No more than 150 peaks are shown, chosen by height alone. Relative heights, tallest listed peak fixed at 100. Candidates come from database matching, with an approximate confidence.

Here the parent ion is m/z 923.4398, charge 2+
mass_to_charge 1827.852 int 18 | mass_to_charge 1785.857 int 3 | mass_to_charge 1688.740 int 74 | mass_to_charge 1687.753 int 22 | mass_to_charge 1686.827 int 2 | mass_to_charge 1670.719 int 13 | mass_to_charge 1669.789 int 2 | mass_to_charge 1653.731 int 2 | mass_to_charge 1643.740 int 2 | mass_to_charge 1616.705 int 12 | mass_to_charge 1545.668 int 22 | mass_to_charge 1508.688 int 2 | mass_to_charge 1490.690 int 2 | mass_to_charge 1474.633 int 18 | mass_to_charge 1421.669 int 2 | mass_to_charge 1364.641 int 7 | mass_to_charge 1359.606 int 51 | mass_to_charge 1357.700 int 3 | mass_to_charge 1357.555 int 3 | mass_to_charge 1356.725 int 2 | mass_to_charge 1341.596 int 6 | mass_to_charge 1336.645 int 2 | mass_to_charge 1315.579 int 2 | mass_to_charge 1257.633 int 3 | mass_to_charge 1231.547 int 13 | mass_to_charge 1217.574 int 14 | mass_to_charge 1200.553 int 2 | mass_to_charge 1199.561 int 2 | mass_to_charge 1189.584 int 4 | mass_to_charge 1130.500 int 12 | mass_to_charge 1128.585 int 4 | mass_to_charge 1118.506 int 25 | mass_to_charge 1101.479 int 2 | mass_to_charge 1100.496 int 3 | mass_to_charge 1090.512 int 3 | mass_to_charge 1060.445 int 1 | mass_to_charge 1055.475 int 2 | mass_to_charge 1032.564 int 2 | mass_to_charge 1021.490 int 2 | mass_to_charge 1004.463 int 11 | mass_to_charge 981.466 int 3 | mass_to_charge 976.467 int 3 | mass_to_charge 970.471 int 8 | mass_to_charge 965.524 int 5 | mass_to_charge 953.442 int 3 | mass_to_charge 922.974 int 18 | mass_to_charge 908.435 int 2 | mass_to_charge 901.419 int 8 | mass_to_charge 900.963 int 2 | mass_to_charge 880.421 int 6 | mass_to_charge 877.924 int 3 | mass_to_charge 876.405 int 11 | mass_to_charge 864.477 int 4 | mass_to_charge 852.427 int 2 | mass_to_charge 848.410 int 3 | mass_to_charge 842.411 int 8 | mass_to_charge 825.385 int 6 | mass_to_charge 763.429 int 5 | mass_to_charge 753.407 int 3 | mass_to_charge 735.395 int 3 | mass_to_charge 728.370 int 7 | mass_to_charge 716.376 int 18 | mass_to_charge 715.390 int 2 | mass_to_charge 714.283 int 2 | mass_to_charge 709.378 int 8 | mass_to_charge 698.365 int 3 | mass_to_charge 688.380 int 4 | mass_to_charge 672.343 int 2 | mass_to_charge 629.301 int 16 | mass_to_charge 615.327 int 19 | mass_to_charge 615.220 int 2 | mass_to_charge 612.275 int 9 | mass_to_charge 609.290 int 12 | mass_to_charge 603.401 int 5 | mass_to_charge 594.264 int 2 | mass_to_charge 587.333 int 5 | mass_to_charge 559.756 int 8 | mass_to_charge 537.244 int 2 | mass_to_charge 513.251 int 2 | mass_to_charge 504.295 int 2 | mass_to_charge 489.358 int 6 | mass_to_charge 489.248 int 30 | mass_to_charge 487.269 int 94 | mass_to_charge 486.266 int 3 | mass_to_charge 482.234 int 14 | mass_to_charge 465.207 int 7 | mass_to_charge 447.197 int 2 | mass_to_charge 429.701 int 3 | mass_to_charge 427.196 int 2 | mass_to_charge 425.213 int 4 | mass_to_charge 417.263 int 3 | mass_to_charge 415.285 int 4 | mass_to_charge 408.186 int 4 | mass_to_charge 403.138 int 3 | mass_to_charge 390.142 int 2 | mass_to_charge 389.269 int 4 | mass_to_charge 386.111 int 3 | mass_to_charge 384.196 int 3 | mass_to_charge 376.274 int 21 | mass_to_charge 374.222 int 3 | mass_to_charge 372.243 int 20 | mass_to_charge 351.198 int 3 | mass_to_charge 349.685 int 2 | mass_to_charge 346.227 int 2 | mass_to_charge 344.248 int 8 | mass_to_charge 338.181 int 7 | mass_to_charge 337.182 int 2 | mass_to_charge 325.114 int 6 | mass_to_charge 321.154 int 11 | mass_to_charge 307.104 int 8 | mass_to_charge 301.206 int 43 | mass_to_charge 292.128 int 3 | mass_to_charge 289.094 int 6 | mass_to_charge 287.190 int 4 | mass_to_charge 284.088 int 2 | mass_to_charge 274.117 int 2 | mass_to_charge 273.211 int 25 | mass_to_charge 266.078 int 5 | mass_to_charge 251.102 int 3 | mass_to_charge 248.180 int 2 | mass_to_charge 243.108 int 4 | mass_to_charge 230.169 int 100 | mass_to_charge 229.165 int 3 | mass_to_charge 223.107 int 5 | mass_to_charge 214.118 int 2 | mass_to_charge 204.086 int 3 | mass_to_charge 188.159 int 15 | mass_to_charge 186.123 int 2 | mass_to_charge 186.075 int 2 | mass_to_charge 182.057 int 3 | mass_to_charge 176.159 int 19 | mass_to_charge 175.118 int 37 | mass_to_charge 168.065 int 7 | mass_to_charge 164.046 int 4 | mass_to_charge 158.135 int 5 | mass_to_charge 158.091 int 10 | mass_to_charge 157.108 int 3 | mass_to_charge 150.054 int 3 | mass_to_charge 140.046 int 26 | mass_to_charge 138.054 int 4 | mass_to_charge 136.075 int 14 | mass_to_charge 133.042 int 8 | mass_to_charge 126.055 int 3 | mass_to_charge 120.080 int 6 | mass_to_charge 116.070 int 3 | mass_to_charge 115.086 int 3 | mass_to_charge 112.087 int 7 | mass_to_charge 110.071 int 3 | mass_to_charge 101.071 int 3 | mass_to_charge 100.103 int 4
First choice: (+229.16)-AADQTC(+57.02)QNVFGSYR - confident
Share of listed intensity explained: 60%
Cleavages seen: 13 of 13
Protein: EGF-like domain-containing protein (NEMVEDRAFT_v1g182469, A7RVN4)
Protein's organism: Nematostella vectensis
Measured neutral mass: 1844.865 Da
Identified fragments: 175.118 = y1; 338.181 = y2; 425.213 = y3; 482.234 = y4; 629.301 = y5; 728.370 = y6; 842.411 = y7; 970.471 = y8; 1130.500 = y9; 1231.547 = y10; 1359.606 = y11; 1474.633 = y12; 1545.668 = y13; 301.206 = b1; 372.243 = b2; 487.269 = b3; 615.327 = b4; 716.376 = b5; 876.405 = b6; 1004.463 = b7; 1118.506 = b8; 1217.574 = b9; 1364.641 = b10; 1421.669 = b11; 1508.688 = b12; 157.108 = y1-H2O; 158.091 = y1-NH3; 321.154 = y2-NH3; 408.186 = y3-NH3; 465.207 = y4-NH3; 612.275 = y5-NH3; 825.385 = y7-NH3; 953.442 = y8-NH3; 1341.596 = y11-H2O; 698.365 = b5-H2O; 1100.496 = b8-H2O; 1101.479 = b8-NH3; 1199.561 = b9-H2O; 1490.690 = b12-H2O; 273.211 = a1; 344.248 = a2; 587.333 = a4; 688.380 = a5; 848.410 = a6; 976.467 = a7; 1090.512 = a8; 1189.584 = a9; 1336.645 = a10; 186.123 = internal-NV-CO; 214.118 = internal-NV; 223.107 = internal-SY-CO; 243.108 = internal-QN; 251.102 = internal-SY; 274.117 = internal-FGS-H2O; 289.094 = internal-C(+57.02)Q; 292.128 = internal-FGS; 390.142 = internal-QTC(+57.02); 403.138 = internal-C(+57.02)QN; 101.071 = imm Q; 112.087 = imm R-NH3; 120.080 = imm F; 133.042 = imm C(cam); 136.075 = imm Y; 230.169 = intact tag

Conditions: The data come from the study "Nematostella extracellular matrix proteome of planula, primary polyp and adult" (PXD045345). The sample under study is from Nematostella vectensis. The sample: material: decellularized mesoglea (extracellular matrix). Protease used: trypsin. For these measurements the instrument was Q Exactive.